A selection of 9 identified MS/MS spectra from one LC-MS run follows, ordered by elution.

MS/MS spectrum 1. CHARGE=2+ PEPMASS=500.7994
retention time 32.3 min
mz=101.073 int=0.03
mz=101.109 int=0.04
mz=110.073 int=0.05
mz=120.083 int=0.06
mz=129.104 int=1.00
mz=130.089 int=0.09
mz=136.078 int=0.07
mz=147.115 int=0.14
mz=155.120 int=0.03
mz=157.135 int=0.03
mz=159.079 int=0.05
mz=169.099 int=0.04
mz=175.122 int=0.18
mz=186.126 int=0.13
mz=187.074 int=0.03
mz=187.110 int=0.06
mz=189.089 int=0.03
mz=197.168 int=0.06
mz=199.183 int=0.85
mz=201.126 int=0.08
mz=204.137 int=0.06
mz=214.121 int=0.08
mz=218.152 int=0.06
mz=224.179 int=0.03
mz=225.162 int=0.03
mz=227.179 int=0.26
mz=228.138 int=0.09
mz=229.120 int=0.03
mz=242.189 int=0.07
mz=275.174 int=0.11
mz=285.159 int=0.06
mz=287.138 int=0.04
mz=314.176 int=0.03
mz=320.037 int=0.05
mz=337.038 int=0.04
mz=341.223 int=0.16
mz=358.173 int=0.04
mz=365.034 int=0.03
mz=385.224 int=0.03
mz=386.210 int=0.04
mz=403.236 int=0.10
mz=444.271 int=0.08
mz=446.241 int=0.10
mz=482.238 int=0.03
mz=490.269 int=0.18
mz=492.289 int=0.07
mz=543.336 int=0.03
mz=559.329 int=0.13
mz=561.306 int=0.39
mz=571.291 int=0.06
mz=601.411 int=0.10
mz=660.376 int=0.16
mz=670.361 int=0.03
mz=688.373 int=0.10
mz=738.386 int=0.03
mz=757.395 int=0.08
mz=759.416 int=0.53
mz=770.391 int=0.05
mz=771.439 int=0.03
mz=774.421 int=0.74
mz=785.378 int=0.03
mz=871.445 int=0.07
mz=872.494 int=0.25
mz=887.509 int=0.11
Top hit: KLAEIGVDR - 0.90
Protein match: Peptidase U32 family protein (RAK27_03600, A0AAW9JR09)
Taxon: Carnobacterium maltaromaticum
What each peak is:
175.122 y1
446.241 y4
559.329 y5
688.373 y6
759.416 y7
872.494 y8
242.189 b2
670.361 y6-H2O
224.179 b2-H2O
225.162 b2-NH3
101.109 a1
492.289 p-NH3^2

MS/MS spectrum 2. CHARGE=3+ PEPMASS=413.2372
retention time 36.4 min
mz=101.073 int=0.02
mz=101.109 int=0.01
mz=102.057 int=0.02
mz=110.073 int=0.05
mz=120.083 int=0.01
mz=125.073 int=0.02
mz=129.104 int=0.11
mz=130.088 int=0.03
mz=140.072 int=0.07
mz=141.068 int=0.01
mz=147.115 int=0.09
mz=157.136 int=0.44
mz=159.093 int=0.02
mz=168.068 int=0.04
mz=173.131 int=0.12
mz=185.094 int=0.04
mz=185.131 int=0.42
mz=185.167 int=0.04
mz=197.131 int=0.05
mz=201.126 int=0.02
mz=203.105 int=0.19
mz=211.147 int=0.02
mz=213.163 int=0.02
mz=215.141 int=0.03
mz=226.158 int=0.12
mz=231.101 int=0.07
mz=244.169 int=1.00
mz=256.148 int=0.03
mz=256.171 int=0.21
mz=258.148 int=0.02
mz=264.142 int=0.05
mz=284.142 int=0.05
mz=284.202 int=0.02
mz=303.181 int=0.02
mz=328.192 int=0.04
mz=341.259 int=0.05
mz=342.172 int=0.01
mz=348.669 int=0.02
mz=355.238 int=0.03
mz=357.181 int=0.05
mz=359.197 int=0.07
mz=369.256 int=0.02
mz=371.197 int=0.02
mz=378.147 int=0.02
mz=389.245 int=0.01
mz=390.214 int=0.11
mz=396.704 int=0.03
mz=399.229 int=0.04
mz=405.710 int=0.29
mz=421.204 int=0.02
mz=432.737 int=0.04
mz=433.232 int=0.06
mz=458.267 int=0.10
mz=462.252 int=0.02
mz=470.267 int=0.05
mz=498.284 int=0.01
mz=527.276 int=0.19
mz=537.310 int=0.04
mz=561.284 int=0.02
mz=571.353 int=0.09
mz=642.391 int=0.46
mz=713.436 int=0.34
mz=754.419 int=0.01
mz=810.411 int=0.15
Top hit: ELIQEHVIEK - 0.90
Protein match: Arginine repressor (argR, A0AAW9K503)
Taxon: Carnobacterium maltaromaticum
What each peak is:
147.115 y1
389.245 y3
754.419 y6
498.284 y8^2
130.088 y1-NH3
258.148 y2-H2O
432.737 y7-H2O^2
433.232 y7-NH3^2
102.057 a1
215.141 a2
110.073 imm H

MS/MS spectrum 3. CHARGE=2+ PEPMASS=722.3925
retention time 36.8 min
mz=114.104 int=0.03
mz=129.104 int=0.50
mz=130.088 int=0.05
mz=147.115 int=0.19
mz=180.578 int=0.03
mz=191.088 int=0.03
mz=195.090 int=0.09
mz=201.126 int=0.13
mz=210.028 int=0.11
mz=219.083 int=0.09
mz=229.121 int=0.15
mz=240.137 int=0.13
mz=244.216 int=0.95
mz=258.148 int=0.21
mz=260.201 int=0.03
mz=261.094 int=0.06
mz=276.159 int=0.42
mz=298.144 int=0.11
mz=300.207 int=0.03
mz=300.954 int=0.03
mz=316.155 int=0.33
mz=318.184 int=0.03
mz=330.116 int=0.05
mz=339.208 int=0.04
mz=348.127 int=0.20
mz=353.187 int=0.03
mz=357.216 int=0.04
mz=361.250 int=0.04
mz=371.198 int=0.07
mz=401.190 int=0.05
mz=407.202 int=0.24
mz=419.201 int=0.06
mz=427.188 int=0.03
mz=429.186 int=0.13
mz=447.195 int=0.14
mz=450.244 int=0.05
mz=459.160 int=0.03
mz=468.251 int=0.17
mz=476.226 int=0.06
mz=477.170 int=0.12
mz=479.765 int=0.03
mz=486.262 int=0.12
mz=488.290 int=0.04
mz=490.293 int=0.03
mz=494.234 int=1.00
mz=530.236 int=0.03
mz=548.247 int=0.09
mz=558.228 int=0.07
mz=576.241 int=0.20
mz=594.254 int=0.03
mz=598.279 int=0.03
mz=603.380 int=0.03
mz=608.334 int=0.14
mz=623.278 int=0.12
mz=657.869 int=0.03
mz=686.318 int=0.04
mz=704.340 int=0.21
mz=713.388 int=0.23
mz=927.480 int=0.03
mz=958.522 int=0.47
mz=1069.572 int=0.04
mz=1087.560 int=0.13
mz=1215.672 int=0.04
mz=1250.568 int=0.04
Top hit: EVKEPEEIETIK - 0.99
Protein match: Xaa-Pro peptidase family protein (RAK27_06660, A0AAW9JXH0)
Taxon: Carnobacterium maltaromaticum
What each peak is:
147.115 y1
260.201 y2
361.250 y3
490.293 y4
603.380 y5
958.522 y8
479.765 y8^2
1087.560 y9
1215.672 y10
608.334 y10^2
657.869 y11^2
229.121 b2
357.216 b3
486.262 b4
129.104 y1-H2O
130.088 y1-NH3
339.208 b3-H2O
468.251 b4-H2O
201.126 a2
713.388 p-H2O^2
598.279 PEEIE internal

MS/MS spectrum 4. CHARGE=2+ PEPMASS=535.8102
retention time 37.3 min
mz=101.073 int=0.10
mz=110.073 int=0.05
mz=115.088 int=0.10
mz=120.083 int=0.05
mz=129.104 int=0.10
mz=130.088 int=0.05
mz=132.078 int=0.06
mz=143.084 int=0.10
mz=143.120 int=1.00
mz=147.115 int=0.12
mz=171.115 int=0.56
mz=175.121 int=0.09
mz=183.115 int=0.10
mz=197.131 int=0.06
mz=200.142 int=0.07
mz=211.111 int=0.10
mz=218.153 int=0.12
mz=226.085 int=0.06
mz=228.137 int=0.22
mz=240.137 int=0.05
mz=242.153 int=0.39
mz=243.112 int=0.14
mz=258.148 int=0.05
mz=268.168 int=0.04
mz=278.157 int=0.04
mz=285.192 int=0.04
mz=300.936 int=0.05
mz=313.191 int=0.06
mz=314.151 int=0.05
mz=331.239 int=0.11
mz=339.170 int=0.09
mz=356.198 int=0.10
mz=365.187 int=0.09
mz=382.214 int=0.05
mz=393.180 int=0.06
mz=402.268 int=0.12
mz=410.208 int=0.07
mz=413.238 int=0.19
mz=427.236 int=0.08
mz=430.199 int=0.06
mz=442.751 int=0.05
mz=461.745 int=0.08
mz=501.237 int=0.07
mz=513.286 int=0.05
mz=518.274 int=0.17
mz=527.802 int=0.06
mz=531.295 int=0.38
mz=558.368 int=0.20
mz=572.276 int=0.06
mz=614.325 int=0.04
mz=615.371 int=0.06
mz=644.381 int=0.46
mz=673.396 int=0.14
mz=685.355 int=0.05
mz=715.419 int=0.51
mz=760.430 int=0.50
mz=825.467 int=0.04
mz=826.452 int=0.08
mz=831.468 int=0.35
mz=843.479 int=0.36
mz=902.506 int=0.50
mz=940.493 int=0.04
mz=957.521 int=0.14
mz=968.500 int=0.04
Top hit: INQAIENLR - 0.99
Protein match: Methionine ABC transporter ATP-binding protein (RAK27_00455, A0AAW9K012)
Taxon: Carnobacterium maltaromaticum
What each peak is:
175.121 y1
531.295 y4
644.381 y5
715.419 y6
843.479 y7
957.521 y8
228.137 b2
356.198 b3
427.236 b4
513.286 y4-H2O
825.467 y7-H2O
826.452 y7-NH3
413.238 y7-H2O^2
940.493 y8-NH3
211.111 b2-NH3
339.170 b3-NH3
410.208 b4-NH3
200.142 a2
313.191 QAI internal
314.151 NQA internal
101.073 imm Q

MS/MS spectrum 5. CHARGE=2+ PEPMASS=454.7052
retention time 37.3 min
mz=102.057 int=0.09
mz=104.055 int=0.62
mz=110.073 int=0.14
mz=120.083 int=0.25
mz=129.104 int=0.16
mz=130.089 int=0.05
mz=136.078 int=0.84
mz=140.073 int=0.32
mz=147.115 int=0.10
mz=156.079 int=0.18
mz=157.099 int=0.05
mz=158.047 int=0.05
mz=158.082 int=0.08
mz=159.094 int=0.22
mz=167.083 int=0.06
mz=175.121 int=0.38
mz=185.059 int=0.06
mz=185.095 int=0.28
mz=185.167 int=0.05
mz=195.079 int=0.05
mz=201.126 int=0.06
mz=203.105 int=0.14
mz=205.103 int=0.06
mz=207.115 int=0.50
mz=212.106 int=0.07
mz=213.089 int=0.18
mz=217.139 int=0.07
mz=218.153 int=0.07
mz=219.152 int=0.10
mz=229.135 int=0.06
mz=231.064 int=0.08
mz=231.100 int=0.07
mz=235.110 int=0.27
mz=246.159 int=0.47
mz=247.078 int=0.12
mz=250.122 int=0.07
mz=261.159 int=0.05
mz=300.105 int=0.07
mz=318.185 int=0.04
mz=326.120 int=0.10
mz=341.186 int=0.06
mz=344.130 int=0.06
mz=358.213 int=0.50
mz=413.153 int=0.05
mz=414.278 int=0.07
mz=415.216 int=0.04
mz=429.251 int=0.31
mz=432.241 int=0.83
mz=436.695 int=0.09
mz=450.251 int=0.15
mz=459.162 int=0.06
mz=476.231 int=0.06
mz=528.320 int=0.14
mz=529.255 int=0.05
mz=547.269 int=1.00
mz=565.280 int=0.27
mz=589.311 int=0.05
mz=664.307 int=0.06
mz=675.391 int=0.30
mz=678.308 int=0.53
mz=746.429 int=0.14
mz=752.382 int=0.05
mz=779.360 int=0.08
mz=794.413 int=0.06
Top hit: ETMDWAR - 0.99
Protein match: 1,4-dihydroxy-2-naphthoyl-CoA synthase (menB, A0AAW9K414)
Taxon: Carnobacterium maltaromaticum
What each peak is:
175.121 y1
246.159 y2
432.241 y3
547.269 y4
678.308 y5
779.360 y6
231.100 b2
229.135 y2-NH3
415.216 y3-NH3
529.255 y4-H2O
213.089 b2-H2O
344.130 b3-H2O
459.162 b4-H2O
102.057 a1
203.105 a2
247.078 MD internal
104.055 imm M
159.094 imm W
Looks chimeric with: YAFVAPNK, 2+, precursor 455.25. Ions: y1 147.115, b2 235.110, y2 261.159, y3 358.213, y4 429.251, y5 528.320, y6 675.391, y7 746.429

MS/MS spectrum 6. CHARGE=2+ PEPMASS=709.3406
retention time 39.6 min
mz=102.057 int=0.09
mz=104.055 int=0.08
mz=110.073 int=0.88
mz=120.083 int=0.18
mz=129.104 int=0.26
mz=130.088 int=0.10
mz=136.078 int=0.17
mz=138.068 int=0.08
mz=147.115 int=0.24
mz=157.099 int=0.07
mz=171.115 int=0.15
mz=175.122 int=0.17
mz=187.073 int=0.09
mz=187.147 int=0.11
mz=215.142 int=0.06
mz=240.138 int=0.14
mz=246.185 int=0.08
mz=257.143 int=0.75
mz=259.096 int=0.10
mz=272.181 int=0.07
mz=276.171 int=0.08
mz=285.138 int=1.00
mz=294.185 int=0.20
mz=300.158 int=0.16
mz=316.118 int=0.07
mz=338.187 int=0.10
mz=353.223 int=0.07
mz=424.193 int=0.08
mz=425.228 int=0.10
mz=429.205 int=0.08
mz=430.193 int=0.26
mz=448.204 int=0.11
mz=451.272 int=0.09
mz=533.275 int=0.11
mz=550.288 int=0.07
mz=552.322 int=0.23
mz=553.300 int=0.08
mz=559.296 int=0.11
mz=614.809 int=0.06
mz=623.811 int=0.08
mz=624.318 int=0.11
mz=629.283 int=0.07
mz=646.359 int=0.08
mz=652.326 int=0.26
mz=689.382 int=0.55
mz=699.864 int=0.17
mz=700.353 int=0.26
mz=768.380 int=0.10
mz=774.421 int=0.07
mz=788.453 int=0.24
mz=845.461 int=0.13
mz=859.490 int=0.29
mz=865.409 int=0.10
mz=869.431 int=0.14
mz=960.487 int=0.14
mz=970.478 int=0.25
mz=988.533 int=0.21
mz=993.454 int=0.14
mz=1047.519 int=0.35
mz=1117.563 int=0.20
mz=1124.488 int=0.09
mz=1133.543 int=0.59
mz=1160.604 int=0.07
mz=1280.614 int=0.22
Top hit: HFYTTGSAQMFK - 0.99
Protein match: Glutamate racemase (racE, A0AAW9K1Q4)
Taxon: Carnobacterium maltaromaticum
What each peak is:
147.115 y1
294.185 y2
425.228 y3
768.380 y7
869.431 y8
970.478 y9
1133.543 y10
1280.614 y11
285.138 b2
448.204 b3
993.454 b9
1124.488 b10
129.104 y1-H2O
130.088 y1-NH3
276.171 y2-H2O
430.193 b3-H2O
424.193 b8-H2O^2
257.143 a2
104.055 imm M
110.073 imm H
120.083 imm F
136.078 imm Y
Looks chimeric with: LGEEEAVHTLYR, 2+, precursor 708.87. Ions: b2 171.115, y1 175.122, b3 300.158, y2 338.187, b4 429.205, y3 451.272, y4 552.322, b6 629.283, y5 689.382, y6 788.453, y7 859.490, y8 988.533

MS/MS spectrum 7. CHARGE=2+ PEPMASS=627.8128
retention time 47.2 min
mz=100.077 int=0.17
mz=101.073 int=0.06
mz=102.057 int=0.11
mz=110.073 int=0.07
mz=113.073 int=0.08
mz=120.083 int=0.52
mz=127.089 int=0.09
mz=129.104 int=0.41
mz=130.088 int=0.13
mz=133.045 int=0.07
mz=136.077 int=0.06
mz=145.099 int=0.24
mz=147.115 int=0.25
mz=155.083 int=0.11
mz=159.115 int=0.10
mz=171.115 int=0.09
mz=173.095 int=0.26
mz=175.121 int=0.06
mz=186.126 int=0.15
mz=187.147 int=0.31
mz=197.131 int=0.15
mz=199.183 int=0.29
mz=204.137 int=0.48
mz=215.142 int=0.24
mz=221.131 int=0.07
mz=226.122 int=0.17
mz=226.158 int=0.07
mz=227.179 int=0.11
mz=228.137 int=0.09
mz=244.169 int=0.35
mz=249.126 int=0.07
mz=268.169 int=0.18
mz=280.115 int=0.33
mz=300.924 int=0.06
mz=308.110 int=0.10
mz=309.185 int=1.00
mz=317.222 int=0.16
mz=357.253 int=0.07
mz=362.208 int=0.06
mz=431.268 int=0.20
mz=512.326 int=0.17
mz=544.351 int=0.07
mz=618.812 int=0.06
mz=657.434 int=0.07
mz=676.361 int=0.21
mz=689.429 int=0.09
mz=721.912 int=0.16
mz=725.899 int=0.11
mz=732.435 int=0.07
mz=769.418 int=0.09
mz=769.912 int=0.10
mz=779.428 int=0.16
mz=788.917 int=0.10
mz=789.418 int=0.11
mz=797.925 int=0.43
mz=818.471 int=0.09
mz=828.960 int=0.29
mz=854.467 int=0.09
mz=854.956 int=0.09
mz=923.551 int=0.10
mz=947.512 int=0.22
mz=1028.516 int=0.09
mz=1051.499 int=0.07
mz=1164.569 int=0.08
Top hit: C(+57.02)FEEALTGSLK - 0.90
What each peak is:
147.115 y1
689.429 y7
818.471 y8
947.512 y9
308.110 b2
129.104 y1-H2O
130.088 y1-NH3
133.045 a1
280.115 a2
618.812 p-H2O^2
102.057 imm E
120.083 imm F

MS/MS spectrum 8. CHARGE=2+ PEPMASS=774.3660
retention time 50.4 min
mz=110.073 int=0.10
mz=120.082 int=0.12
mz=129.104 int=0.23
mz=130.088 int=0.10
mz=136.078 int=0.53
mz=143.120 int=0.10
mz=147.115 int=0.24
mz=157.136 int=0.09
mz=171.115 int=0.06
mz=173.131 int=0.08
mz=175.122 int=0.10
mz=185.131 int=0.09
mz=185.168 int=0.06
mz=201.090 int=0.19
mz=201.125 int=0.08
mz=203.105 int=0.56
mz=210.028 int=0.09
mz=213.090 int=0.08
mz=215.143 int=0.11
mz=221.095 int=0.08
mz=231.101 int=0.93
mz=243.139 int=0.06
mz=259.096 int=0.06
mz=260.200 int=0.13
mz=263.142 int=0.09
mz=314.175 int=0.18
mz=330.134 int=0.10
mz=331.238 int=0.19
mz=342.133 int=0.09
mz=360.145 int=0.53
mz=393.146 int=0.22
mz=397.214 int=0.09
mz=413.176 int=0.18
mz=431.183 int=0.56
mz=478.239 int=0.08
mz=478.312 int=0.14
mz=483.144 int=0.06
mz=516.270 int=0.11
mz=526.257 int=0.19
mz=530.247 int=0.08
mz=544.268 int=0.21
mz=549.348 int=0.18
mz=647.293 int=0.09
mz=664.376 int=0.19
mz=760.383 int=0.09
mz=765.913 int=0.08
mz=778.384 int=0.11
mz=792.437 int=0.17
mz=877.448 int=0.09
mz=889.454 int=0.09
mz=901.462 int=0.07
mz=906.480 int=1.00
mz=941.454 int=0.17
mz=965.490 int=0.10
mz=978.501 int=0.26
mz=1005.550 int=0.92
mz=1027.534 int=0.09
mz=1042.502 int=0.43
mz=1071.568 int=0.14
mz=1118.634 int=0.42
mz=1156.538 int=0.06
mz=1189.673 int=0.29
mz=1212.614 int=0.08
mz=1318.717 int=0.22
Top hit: GDYGITYDM(+15.99)DILR - 0.90
Protein match: DUF1846 domain-containing protein (RAK27_14905, A0AAW9JT05)
Taxon: Carnobacterium maltaromaticum
What each peak is:
175.122 y1
778.384 y6
941.454 y7
1042.502 y8
1212.614 y10
393.146 b4
760.383 y6-H2O
877.448 y7-CH4SO
978.501 y8-CH4SO
136.078 imm Y
Looks chimeric with: TEEALVNQDAFALK, 2+, precursor 774.91. Ions: y1 147.115, b2 231.101, y2 260.200, y3 331.238, b3 360.145, b4 431.183, y4 478.312, b5 544.268, y5 549.348, y6 664.376, y7 792.437, y8 906.480, y9 1005.550, y10 1118.634, y11 1189.673, y12 1318.717

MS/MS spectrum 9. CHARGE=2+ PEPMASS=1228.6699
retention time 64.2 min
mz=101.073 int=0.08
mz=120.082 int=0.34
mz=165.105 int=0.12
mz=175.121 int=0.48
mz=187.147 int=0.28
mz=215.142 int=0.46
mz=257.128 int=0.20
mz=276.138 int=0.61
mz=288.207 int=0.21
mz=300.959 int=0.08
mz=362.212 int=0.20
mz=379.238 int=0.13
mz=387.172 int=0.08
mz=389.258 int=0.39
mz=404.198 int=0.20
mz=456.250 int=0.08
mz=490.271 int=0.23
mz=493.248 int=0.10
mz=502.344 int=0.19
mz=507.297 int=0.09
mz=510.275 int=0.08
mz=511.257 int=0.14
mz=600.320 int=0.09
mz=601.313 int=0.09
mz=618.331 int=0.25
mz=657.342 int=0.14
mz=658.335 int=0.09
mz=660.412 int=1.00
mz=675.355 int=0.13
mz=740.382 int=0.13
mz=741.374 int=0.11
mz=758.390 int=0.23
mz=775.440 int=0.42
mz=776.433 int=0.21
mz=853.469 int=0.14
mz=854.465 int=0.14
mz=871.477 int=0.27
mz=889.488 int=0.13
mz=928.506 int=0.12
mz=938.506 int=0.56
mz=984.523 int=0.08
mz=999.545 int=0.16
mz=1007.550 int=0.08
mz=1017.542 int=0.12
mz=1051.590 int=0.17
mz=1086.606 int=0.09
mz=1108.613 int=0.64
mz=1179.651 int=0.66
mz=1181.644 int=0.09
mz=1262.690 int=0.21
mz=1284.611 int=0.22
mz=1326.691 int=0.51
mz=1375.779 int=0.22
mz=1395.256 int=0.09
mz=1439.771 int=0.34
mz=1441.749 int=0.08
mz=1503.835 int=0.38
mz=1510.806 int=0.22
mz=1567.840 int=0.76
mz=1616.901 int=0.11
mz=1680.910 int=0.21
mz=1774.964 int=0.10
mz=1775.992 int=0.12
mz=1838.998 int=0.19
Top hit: TLFQQGTLGALM(+15.99)AGLYDGTLTIR - 0.90
Protein match: Alpha-acetolactate decarboxylase (budA, A0AAW9K7G4)
Taxon: Carnobacterium maltaromaticum
What each peak is:
175.121 y1
288.207 y2
389.258 y3
502.344 y4
660.412 y6
775.440 y7
938.506 y8
1051.590 y9
1108.613 y10
1179.651 y11
1326.691 y12
1439.771 y13
1510.806 y14
1567.840 y15
1680.910 y16
1838.998 y18
215.142 b2
362.212 b3
490.271 b4
618.331 b5
675.355 b6
889.488 b8
1017.542 b10
1262.690 y12-CH4SO
1375.779 y13-CH4SO
1503.835 y15-CH4SO
600.320 b5-H2O
657.342 b6-H2O
658.335 b6-NH3
758.390 b7-H2O
871.477 b8-H2O
928.506 b9-H2O
999.545 b10-H2O
187.147 a2
257.128 QQ internal
276.138 FQ internal
404.198 FQQ internal
101.073 imm Q
120.082 imm F

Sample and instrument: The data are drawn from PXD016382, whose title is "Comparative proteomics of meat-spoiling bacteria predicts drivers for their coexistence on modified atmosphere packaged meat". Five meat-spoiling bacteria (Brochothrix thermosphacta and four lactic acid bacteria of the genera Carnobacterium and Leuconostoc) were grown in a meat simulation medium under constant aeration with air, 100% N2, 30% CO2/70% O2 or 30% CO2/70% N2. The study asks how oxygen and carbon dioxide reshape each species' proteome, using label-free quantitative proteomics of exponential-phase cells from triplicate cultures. The sample: material: bacterial cells; medium: meat simulation medium; time: exponential growth phase. The proteins were cleaved with trypsin. Mass spectrometer Q Exactive HF-X, fragmentation HCD.